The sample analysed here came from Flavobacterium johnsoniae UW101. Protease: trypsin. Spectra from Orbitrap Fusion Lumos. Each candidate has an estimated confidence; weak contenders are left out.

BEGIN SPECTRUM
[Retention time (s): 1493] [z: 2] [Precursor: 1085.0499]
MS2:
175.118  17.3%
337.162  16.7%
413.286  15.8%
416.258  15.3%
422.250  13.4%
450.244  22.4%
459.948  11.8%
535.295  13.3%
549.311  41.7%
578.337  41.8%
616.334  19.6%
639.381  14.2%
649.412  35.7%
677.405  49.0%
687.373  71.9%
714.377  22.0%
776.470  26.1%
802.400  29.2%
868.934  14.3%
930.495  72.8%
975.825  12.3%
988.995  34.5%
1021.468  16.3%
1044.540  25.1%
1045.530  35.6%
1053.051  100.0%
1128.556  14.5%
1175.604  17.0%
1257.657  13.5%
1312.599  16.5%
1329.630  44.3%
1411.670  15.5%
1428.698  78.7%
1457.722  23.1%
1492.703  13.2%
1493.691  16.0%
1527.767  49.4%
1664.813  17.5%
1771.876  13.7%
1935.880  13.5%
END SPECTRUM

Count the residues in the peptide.
20 residues in total.

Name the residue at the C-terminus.
That is arginine (R).

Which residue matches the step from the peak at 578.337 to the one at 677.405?
The residue mass of valine (V) is 99.068, which matches the gap of 99.068.

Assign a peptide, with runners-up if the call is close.
1) KLGAAHVVNSM(ox)DKDAAEQIR (high, 99%)

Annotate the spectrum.
175.118  y(1)
416.258  y(3)
616.334  y(5)
687.373  y(6)
802.400  y(7)
930.495  y(8)
1045.530  y(9)
1492.703  y(13)
578.337  b(6)
677.405  b(7)
776.470  b(8)
1128.556  y(10)-CH4SO
1329.630  y(12)-CH4SO
1428.698  y(13)-CH4SO
1527.767  y(14)-CH4SO
1664.813  y(15)-CH4SO
1175.604  b(12)-CH4SO
988.995  b(19)-H2O^2
649.412  a(7)
1053.051  precursor-CH4SO^2
337.162  int(GAAH)
450.244  int(HVVN)

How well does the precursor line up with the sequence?
The calculated m/z is 1085.0577, so the error is -7.2 ppm.

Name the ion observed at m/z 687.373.
m/z 687.373 represents y(6), namely the last 6 residues (AAEQIR), charge 1+.